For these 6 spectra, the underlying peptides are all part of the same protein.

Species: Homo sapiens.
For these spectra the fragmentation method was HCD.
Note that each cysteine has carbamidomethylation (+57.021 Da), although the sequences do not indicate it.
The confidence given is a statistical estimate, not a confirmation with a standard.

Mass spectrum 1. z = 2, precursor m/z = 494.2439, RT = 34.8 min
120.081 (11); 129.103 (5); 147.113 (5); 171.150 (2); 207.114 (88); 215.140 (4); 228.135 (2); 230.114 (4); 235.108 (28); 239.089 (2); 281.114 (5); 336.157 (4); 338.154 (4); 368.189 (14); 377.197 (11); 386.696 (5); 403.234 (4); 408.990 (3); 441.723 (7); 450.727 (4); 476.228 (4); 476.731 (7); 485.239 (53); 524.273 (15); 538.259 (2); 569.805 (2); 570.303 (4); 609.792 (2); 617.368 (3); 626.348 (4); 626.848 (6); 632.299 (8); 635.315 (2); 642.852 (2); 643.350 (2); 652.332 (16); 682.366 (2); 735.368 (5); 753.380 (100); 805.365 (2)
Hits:
1. SFTQFTQ[+0.9840]K	near certain
Fragment annotation: immonium F 120.081, y1-H2O 129.103, y1 147.113, a2 207.114, int. TQ 230.114, b2 235.108, b3 336.157, y6-H2O 2+ 368.189, y7-H2O 2+ 441.723, y7 2+ 450.727, precursor-H2O 2+ 485.239, y4 524.273, y5 652.332, y6-H2O 735.368, y6 753.380

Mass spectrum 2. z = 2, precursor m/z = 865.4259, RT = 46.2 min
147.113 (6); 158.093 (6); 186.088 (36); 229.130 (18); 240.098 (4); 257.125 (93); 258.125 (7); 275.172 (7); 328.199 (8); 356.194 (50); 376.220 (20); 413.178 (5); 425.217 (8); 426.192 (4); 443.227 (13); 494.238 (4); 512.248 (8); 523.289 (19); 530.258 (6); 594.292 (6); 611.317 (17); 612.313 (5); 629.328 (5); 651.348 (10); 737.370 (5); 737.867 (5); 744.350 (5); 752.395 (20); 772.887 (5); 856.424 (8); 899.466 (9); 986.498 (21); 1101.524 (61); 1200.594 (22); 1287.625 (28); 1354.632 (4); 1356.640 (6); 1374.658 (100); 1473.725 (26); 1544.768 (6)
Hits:
1. NAAVSSVDSFTQFTQK	near certain
Fragment annotation: y1 147.113, a2 158.093, b2 186.088, a3 229.130, b3-NH3 240.098, b3 257.125, y2 275.172, a4 328.199, b4 356.194, y3 376.220, b5-H2O 425.217, b5 443.227, b6-H2O 512.248, y4 523.289, b6 530.258, b7-H2O 611.317, b7 629.328, y5 651.348, y13 2+ 737.370, y13 2+ isotope 737.867, b8 744.350, y6 752.395, y14 2+ 772.887, precursor-H2O 2+ 856.424, y7 899.466, y8 986.498, y9 1101.524, y10 1200.594, y11 1287.625, b13 1354.632, y12-H2O 1356.640, y12 1374.658, y13 1473.725, y14 1544.768

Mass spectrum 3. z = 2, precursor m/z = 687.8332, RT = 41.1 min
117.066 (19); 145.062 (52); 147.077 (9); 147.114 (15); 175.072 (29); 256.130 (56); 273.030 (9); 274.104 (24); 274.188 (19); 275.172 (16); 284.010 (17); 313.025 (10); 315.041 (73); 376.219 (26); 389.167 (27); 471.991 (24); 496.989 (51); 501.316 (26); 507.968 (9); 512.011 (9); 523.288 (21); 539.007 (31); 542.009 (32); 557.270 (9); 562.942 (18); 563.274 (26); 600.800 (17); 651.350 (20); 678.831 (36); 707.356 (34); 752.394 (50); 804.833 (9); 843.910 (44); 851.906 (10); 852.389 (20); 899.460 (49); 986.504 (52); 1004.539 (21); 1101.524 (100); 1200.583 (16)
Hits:
1. SSVDSFTQFTQK	near certain
Fragment annotation: a2 147.077, y1 147.114, b2 175.072, b3-H2O 256.130, y2 275.172, y3 376.219, b4 389.167, y4 523.288, y10 2+ 600.800, y5 651.350, precursor-H2O 2+ 678.831, y6 752.394, y7 899.460, y8 986.504, y9 1101.524, y10 1200.583

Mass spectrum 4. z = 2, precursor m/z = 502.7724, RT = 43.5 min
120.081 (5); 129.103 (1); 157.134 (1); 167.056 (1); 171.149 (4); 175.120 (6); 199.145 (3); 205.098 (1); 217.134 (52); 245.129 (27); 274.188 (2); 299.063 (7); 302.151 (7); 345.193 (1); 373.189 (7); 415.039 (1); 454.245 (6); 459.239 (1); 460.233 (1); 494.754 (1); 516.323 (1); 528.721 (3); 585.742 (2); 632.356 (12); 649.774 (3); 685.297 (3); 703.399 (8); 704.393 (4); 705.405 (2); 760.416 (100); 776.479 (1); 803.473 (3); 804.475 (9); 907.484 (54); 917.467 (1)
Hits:
1. PFGAMNIVR	near certain
Fragment annotation: immonium F 120.081, y1 175.120, int. FG 205.098, a2 217.134, b2 245.129, y2 274.188, b3 302.151, a4 345.193, b4 373.189, y8 2+ 454.245, y5 632.356, y6 703.399, y7 760.416, y8 907.484

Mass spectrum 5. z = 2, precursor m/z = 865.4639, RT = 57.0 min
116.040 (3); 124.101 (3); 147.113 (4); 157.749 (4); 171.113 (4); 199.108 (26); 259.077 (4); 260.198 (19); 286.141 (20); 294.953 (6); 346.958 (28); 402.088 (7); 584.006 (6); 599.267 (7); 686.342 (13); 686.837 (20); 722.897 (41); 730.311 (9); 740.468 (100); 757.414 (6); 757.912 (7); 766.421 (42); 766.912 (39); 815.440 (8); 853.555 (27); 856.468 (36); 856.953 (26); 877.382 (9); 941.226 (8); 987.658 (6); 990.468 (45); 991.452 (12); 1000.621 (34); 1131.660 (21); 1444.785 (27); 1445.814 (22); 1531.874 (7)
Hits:
1. TPSPSEMFIPANVVLK	near certain
Fragment annotation: y1 147.113, a2 171.113, b2 199.108, y2 260.198, b3 286.141, b6 599.267, y13 2+ 722.897, b7 730.311, y7 740.468, y14-H2O 2+ 757.414, y14-NH3 2+ 757.912, y14 2+ 766.421, y8 853.555, precursor-H2O 2+ 856.468, precursor-NH3 2+ 856.953, b8 877.382, b9 990.468, y9 1000.621, y10 1131.660, y13 1444.785

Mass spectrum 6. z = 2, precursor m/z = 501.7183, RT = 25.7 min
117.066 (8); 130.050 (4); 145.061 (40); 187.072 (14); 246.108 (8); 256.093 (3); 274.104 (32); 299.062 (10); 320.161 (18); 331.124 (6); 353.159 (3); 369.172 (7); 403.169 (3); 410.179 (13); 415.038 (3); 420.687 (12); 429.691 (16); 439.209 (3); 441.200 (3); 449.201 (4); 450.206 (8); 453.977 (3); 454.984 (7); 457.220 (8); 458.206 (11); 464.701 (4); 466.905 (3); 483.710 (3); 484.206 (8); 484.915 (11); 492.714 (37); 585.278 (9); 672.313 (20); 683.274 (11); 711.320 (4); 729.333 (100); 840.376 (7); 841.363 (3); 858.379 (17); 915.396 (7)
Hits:
1. SGEGSQHPFG	near certain
Fragment annotation: a2 117.066, b2 145.061, int. GE 187.072, a3 246.108, b3-H2O 256.093, b3 274.104, y3 320.161, b4 331.124, int. SQH 353.159, int. GSQH 410.179, y8-H2O 2+ 420.687, y8 2+ 429.691, y4-H2O 439.209, y9-H2O 2+ 449.201, y4 457.220, y9 2+ 458.206, precursor-H2O 2+ 492.714, y5 585.278, y6 672.313, b7 683.274, y7-H2O 711.320, y7 729.333, y8-H2O 840.376, y8 858.379, y9 915.396

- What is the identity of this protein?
  Protein Hikeshi (HIKESHI, Q53FT3).

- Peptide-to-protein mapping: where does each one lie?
  SGEGSQHPFG (89-98), PFGAMNIVR (96-104), NAAVSSVDSFTQFTQK (129-144), SSVDSFTQFTQK (133-144), SFTQFTQK (137-144), TPSPSEMFIPANVVLK (164-179).

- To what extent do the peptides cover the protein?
  Coverage = 48/197 residues = 24%.